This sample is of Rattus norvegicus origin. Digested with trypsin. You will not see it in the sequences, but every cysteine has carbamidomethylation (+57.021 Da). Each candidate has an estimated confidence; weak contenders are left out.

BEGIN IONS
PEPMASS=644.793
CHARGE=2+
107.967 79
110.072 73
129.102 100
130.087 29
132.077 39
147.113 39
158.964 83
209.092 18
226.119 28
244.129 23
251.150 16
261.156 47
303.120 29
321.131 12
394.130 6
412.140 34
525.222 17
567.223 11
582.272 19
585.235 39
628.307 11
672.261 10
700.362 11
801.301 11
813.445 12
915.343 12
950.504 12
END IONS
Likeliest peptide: NCHLM(+15.99)ENINK, 0.99
Mods: oxidation on M5 | Molecular formula: C51H85N17O18S2 | Intensity explained: 53% | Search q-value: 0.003 | Precursor neutral mass: 1287.571 Da | Stretches of unproven order: N1-H3
Fragment matches: Imm-H (110.072), y1-H2O (129.102), y1-NH3 (130.087), y1 (147.113), y2-NH3 (244.129), y2 (261.156), b3-H2O (394.130), b3 (412.140), b4 (525.222), b5 (672.261), y6-CH4SO (700.362), b6 (801.301), y7-CH4SO (813.445), b7 (915.343), y8-CH4SO (950.504)